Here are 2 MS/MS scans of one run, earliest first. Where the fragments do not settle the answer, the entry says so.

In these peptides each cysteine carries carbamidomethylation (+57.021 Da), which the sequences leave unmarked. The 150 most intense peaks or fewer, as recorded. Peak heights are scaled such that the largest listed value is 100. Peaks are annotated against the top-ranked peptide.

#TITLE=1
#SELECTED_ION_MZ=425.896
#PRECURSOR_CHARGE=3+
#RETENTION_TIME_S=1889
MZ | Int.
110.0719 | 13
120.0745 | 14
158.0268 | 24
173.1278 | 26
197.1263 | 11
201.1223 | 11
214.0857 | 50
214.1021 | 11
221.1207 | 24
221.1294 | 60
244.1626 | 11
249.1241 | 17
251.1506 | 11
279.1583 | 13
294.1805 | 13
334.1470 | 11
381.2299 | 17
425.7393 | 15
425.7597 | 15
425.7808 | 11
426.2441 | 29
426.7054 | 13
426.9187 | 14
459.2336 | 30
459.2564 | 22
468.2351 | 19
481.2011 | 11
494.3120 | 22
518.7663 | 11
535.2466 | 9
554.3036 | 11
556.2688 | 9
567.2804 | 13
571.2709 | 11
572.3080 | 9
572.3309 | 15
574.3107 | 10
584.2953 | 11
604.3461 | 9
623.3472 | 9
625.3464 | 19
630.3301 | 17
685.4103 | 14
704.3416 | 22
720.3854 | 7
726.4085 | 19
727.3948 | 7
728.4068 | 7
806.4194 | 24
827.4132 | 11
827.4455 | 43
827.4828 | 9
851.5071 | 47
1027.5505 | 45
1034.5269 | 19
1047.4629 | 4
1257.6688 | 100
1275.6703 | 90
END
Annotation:
- y2+ +PK, 244.1626
- y3+ +H, 381.2299
- y4+ +I, 494.3120
- y5+ +M, 625.3464
- y6+ +T, 726.4085
- y7+ +T, 827.4455
- y9+ +SI, 1027.5505
- b2+ +TF, 249.1241
- a2+, 221.1294
- immonium H, 110.0719
ID: TFSITTMIHPK, good, 95%

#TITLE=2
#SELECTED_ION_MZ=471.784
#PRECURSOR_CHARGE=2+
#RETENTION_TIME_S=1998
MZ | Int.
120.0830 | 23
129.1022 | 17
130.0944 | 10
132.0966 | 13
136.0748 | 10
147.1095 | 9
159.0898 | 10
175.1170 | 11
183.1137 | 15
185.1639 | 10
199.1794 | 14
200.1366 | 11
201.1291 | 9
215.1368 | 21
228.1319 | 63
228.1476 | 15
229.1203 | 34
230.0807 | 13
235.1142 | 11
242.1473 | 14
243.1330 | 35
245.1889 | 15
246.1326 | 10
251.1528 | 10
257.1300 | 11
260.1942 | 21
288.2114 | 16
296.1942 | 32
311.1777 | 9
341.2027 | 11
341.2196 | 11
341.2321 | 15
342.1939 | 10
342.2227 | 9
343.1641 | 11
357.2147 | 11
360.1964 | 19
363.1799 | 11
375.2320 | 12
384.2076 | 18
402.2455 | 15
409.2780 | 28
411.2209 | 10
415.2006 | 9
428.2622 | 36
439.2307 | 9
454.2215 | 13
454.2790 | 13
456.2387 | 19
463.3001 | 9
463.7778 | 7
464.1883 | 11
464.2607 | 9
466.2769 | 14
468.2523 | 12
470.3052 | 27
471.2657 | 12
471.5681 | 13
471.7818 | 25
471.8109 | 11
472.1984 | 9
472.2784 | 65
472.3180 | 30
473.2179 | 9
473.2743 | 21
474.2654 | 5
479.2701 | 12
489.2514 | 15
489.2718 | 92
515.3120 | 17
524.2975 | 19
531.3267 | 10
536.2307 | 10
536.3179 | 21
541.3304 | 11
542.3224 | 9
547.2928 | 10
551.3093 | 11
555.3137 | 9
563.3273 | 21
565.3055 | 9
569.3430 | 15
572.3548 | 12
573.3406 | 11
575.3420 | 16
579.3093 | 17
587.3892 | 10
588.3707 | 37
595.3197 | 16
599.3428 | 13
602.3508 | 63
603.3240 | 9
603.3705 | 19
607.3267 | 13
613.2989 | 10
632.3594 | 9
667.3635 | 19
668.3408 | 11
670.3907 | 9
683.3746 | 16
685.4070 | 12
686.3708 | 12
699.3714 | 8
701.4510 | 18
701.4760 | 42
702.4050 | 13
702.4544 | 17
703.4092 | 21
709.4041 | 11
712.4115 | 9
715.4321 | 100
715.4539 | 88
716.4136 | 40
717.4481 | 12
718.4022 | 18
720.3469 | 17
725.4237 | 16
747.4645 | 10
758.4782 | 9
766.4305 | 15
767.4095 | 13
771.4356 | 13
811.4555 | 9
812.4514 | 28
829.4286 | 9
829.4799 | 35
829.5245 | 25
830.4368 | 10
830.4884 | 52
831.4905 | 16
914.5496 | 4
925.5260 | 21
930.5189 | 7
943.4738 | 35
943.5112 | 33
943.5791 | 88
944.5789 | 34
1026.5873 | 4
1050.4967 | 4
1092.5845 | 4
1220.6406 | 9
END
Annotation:
- y2+ +LK, 260.1942
- y4+ +DN, 489.2718
- y5+ +L, 602.3508
- y6+ +L, 715.4321
- y7+ +N, 829.4799
- b2+ +LN, 228.1319
- b3+ +L, 341.2196
- b6+ +LDN, 683.3746
- y1-H2O+, 129.1022
- y3-NH3+, 357.2147
- y7-H2O+, 811.4555
- y7-NH3+, 812.4514
- b5-H2O+, 551.3093
- a2+, 200.1366
- prec++, 471.7818
- internal-LDN, 343.1641
ID: LNLLDNLK, fair, 65% or another sequence or form, speculative, 35%

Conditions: This one is from Schistosoma haematobium. First in-depth proteomic characterisation of Schistosoma haematobium extracts that interact with the host: adult excretory/secretory products, adult tegument, egg excretory/secretory products and soluble egg antigens. Adult ES, tegument and egg ES were fractionated by OFFGEL electrophoresis into 24 fractions per replicate, while soluble egg antigen samples were digested in solution; numbers of replicates differ between extracts. Adult/egg ES from 72 h serum-free Basch culture, tegument by freeze/thaw/vortex, SEA by urea/SDS lysis; OFFGEL fractionation (24 fractions) or in-solution trypsin digest; C18 nanoLC, TripleTOF 5600 DDA (IDA, top 20). Sample details: strain: Egyptian strain. enzyme=trypsin. Tandem mass spectra were obtained on TripleTOF 5600.